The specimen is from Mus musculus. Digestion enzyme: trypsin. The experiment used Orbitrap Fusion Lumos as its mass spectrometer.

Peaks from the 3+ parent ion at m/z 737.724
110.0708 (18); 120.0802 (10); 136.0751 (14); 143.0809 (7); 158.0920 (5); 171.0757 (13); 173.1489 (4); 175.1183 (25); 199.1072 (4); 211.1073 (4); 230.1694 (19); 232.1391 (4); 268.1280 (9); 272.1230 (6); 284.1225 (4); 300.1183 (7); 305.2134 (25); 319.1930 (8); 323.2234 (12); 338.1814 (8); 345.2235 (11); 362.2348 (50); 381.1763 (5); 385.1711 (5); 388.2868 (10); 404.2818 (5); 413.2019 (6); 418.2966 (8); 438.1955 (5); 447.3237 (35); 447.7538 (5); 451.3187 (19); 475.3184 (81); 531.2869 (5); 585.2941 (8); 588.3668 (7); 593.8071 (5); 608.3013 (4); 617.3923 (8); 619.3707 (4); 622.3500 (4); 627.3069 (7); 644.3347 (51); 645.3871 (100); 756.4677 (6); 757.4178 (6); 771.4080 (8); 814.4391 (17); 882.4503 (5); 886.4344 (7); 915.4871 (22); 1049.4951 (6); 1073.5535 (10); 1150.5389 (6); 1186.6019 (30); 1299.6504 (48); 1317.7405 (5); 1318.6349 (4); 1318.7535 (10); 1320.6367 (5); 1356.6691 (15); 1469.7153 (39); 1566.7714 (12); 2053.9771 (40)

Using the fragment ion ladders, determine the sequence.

Precursor m/z = 737.724, charge = 3+, neutral mass = 2210.150 Da.

Stepping through the y ions from the C-terminus, beginning from water plus a proton (19.018):
y1 175.1183: +156.1005 = R
y2 232.1391: +57.0208 = G
y3 345.2235: +113.0844 = L/I
y? 531.2869: +186.0634 = a mass that would fit W, or A + D, or E + G
y? 644.3347: +113.0478 = P(+15.99)
y? 757.4178: +113.0831 = L/I
y? 814.4391: +57.0213 = G
y? 915.4871: +101.0480 = T
y? 1073.5535: +158.0664 = a mass that would fit A + S, or G + T
y? 1186.6019: +113.0484 = P(+15.99)
y? 1299.6504: +113.0485 = P(+15.99)
y? 1356.6691: +57.0187 = G
y? 1469.7153: +113.0462 = P(+15.99)
y? 1566.7714: +97.0561 = P
Delta mass, final y ion to intact peptide (MH+): 644.39 = an unresolved gap

b series read N-terminus first; origin at a proton (1.007):
b1 362.2348: +361.2275 = G with the terminal +304.21
b2 475.3184: +113.0836 = L/I
b3 588.3668: +113.0484 = P(+15.99)
b4 645.3871: +57.0203 = G

Result: (tmtpro)-GLP(ox)GPP(ox)GP(ox)P(ox)[158.0664 Da]TGLP(ox)[186.0634 Da]LGR, incomplete where a mass is shown. L stands for leucine or isoleucine, which have the same mass.

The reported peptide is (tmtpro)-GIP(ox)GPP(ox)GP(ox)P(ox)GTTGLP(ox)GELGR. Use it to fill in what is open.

158.0664 Da is GT, whose residues add up to 158.069.
186.0634 Da is GE, whose residues add up to 186.064.
Whole peptide: calculated 2210.150 Da, measured 2210.150.

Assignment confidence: fairly high, 85%
Peak annotations:
143.0809  int. P(ox)G-CO
158.0920  y(1)-NH3
171.0757  int. P(ox)G
175.1183  y(1)
211.1073  int. PP(ox)
232.1391  y(2)
268.1280  int. P(ox)GP
272.1230  int. P(ox)GT
284.1225  int. P(ox)GP(ox)
300.1183  int. P(ox)GE
305.2134  intact tag
345.2235  y(3)
362.2348  b(1)
381.1763  int. P(ox)GPP(ox)
385.1711  int. P(ox)P(ox)GT
413.2019  int. LP(ox)GE
438.1955  int. P(ox)GPP(ox)G
447.3237  a(2)
475.3184  b(2)
531.2869  y(5)
585.2941  y(12)-NH3++
588.3668  b(3)
593.8071  y(12)++
617.3923  a(4)
627.3069  y(6)-NH3
644.3347  y(6)
645.3871  b(4)
757.4178  y(7)
814.4391  y(8)
915.4871  y(9)
1073.5535  y(11)
1186.6019  y(12)
1299.6504  y(13)
1356.6691  y(14)
1469.7153  y(15)
1566.7714  y(16)